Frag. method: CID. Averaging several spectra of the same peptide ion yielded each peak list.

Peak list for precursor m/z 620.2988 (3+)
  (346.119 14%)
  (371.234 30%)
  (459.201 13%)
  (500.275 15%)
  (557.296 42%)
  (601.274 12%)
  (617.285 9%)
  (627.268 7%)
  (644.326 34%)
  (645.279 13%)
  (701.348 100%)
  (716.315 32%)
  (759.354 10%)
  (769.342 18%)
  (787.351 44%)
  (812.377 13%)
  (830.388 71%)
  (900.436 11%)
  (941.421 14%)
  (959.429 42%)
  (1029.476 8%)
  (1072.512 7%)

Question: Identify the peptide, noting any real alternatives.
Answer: TEDLWAALEEGSGEPVR
P(correct): 99%
Other possibilities: none close

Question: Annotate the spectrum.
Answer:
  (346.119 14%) [b(3)]
  (371.234 30%) [y(3)]
  (459.201 13%) [b(4)]
  (500.275 15%) [y(4)]
  (557.296 42%) [y(5)]
  (601.274 12%) [unassigned]
  (617.285 9%) [a(5)]
  (627.268 7%) [b(5)-H2O]
  (644.326 34%) [y(6)]
  (645.279 13%) [b(5)]
  (701.348 100%) [y(7)]
  (716.315 32%) [b(6)]
  (759.354 10%) [a(7)]
  (769.342 18%) [b(7)-H2O]
  (787.351 44%) [b(7)]
  (812.377 13%) [y(8)-H2O]
  (830.388 71%) [y(8)]
  (900.436 11%) [b(8)]
  (941.421 14%) [y(9)-H2O]
  (959.429 42%) [y(9)]
  (1029.476 8%) [b(9)]
  (1072.512 7%) [y(10)]